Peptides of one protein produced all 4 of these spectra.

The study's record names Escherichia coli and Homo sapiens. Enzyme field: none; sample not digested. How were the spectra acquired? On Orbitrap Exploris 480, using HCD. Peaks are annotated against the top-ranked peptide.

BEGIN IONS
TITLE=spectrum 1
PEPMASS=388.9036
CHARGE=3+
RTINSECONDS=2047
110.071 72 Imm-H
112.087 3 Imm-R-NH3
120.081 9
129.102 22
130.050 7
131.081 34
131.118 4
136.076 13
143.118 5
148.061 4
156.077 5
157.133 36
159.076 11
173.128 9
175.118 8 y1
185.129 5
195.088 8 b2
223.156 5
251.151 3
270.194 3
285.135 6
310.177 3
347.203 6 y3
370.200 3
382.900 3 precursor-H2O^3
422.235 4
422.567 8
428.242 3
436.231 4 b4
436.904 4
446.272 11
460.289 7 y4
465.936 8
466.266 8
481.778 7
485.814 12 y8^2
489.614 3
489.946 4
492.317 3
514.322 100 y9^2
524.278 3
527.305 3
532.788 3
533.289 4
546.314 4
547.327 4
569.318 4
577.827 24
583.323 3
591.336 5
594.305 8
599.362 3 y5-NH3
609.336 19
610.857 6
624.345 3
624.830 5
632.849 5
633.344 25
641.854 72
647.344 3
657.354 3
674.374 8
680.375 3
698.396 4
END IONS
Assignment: HGLQLRIATR [confident, 99%]

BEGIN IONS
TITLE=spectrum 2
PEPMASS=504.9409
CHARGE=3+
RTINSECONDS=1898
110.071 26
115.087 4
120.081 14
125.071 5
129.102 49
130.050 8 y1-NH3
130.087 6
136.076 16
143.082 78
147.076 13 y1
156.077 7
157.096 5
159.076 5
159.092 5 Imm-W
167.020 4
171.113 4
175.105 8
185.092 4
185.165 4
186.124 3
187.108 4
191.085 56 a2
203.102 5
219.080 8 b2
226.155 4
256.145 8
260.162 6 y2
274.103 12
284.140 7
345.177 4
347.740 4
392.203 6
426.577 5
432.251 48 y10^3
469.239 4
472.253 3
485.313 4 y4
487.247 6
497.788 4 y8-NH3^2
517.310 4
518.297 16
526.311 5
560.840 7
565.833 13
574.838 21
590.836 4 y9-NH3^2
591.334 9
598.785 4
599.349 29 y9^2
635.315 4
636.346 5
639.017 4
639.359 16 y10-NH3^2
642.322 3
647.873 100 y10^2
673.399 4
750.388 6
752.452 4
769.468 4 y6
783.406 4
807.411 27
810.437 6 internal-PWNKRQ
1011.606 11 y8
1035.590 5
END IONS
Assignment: SMPWNKRQPKLQ [confident, 99%]

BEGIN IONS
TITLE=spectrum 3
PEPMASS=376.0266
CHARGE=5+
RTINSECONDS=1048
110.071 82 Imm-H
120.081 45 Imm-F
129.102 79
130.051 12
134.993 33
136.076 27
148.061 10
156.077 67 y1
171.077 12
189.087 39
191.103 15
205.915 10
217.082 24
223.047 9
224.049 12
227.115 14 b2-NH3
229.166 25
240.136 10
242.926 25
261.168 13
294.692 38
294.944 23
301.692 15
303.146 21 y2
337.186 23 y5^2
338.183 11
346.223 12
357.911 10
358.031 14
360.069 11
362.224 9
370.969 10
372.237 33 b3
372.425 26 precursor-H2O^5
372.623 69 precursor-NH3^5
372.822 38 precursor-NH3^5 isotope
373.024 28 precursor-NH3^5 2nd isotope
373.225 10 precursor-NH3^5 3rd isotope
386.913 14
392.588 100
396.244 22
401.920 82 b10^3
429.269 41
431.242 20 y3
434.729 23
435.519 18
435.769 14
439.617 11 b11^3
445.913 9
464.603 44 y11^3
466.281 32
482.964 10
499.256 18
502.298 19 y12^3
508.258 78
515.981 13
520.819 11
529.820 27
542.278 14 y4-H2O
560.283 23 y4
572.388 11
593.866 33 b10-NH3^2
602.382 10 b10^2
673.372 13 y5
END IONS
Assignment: SRKILRKSPHLEKFH [confident, 99%]

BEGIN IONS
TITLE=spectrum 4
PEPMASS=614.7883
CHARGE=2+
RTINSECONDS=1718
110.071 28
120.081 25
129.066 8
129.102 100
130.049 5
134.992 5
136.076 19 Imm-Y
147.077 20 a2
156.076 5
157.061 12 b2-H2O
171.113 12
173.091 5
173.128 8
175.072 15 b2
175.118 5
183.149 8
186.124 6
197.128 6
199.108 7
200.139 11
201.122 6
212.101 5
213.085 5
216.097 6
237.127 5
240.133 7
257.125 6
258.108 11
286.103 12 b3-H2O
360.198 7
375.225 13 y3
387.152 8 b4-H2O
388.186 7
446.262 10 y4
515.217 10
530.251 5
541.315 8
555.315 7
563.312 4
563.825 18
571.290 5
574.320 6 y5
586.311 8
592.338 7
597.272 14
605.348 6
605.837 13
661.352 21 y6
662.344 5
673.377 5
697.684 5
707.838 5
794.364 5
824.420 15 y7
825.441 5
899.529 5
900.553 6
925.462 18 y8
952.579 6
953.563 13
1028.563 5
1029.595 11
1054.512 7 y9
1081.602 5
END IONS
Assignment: SSETYSQAKDL [confident, 99%]

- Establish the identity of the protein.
  RNA cytosine C(5)-methyltransferase NSUN2 (NSUN2, Q08J23, Homo sapiens).

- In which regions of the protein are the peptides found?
  SRKILRKSPHLEKFH (132-146), HGLQLRIATR (296-305), SMPWNKRQPKLQ (432-443), SSETYSQAKDL (642-652).

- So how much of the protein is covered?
  48 of the 767 residues, or 6%.